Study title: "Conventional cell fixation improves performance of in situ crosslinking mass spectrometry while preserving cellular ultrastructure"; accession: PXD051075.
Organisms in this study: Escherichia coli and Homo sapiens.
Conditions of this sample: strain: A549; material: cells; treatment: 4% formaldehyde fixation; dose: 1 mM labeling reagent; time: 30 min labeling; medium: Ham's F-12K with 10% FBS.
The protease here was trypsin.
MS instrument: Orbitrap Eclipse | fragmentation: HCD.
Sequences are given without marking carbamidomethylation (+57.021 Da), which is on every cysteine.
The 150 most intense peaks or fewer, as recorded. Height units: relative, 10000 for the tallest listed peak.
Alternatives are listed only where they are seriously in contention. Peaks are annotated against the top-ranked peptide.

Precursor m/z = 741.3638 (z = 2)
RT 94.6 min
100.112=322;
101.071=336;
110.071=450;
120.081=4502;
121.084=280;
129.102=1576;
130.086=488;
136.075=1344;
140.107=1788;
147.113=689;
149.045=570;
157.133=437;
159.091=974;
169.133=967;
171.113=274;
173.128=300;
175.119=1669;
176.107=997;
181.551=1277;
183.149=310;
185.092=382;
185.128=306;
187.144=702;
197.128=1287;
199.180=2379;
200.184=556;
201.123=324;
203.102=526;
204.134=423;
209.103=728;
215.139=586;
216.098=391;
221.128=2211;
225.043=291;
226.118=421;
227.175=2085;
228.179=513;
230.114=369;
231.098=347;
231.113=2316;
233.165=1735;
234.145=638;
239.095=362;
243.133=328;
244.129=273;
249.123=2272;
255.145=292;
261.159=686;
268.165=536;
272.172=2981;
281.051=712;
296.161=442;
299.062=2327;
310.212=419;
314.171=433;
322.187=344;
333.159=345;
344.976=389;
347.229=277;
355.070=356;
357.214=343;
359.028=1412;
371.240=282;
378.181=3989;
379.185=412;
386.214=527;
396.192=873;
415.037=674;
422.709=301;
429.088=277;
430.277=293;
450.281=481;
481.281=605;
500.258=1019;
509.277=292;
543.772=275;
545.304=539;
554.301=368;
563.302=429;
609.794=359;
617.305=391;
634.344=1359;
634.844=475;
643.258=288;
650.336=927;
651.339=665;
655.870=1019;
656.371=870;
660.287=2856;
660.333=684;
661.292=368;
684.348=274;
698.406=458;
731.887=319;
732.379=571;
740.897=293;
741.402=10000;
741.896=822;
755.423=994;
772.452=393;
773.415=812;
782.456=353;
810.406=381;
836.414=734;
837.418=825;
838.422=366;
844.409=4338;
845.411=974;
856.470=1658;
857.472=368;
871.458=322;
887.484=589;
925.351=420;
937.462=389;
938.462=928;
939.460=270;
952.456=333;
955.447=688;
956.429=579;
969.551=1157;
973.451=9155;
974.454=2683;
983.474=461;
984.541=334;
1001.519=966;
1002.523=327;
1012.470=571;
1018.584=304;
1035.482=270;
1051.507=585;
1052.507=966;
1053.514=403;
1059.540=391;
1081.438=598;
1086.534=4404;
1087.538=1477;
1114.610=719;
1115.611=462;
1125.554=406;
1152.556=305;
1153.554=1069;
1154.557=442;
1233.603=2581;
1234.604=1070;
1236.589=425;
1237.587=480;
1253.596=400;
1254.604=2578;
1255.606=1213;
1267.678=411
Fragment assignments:
ion	m/z
y1+	175.119
y2+	272.172
y3+	386.214
y4+	500.258
y5+	660.287
y6+	844.409
y6++	422.709
y7+	973.451
y8+	1086.534
y8++	543.772
y9+	1233.603
y9++	617.305
b2+	249.123
b3+	396.192
b4+	509.277
y2-NH3+	255.145
y5-NH3+	643.258
y7-H2O+	955.447
y7-NH3+	956.429
b2-H2O+	231.113
b3-H2O+	378.181
a2+	221.128
a4+	481.281
int IE-CO	215.139
int FI-CO	233.165
int IE	243.133
int FI	261.159
int EK(prop)-H2O	296.161
int EK(prop)	314.171
imm F	120.081
imm F M+1	121.084
b3-H2O+ M+1	379.185
y5+ M+1	661.292
y6+ M+1	845.411
y7+ M+1	974.454
y8+ M+1	1087.538
y9+ M+1	1234.604
Call: FTFIEK(prop)CNNPR (prob. 90%)
Calculated monoisotopic mass: 1480.7133 Da | Precursor error: -0.2 ppm | Source protein: T-complex protein 1 subunit zeta (CCT6A, P40227) | Residues: 360-370 | Measured neutral mass: 1480.713 Da | Order taken from the database: F1-T2